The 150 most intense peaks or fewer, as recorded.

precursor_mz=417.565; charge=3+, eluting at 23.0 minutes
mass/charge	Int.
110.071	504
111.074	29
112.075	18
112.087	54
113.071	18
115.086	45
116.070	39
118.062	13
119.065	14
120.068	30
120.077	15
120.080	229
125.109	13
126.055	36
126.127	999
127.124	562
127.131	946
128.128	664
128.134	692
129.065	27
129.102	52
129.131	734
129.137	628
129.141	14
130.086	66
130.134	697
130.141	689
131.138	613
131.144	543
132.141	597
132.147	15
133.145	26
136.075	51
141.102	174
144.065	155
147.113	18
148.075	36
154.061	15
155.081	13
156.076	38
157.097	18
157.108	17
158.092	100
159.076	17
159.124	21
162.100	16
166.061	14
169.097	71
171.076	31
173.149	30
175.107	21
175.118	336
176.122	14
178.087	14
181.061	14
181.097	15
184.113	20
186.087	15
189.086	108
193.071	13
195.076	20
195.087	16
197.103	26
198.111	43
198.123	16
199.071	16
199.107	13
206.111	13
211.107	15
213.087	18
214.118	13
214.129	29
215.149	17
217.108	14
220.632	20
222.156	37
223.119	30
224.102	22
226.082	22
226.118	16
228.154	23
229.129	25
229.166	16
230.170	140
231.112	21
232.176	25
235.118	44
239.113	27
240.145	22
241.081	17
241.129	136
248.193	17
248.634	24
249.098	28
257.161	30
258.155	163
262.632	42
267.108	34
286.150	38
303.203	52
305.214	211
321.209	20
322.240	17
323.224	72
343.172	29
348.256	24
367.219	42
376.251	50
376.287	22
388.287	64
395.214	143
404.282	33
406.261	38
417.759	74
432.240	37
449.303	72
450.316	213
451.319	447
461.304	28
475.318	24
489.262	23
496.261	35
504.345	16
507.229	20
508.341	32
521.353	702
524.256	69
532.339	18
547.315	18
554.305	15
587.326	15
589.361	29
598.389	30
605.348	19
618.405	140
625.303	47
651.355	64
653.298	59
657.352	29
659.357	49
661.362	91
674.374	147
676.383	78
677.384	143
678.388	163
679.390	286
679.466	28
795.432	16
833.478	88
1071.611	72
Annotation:
451.319,y1 +K[TMTpro]
598.389,y2 +F
258.155,b2 +TR
395.214,b3 +H
198.111,b3 2+
524.256,b4 +E
262.632,b4 2+
653.298,b5 +E
240.145,b2-H2O
241.129,b2-NH3
507.229,b4-NH3
367.219,a3
496.261,a4
625.303,a5
110.071,immonium H
112.087,immonium R-NH3
120.080,immonium F
305.214,tag ion
126.127,reporter
127.124,reporter
127.131,reporter
128.128,reporter
128.134,reporter
129.131,reporter
129.137,reporter
129.141,reporter
130.134,reporter
130.141,reporter
131.138,reporter
131.144,reporter
132.141,reporter
132.147,reporter
133.145,reporter
111.074,immonium H iso1
Proposed peptides:
- TRHEEFK[TMTpro] | 95%
Chemical formula: C49[13C]7H88N14[15N]2O16
Monoisotopic mass: 1249.6740 Da
Intensity explained: 65%
Bonds covered: 5 of 6
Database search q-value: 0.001
Measured neutral mass: 1249.673 Da

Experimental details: Organism of origin: Mus musculus. The protease used was trypsin. Spectra were acquired on Orbitrap Fusion Lumos.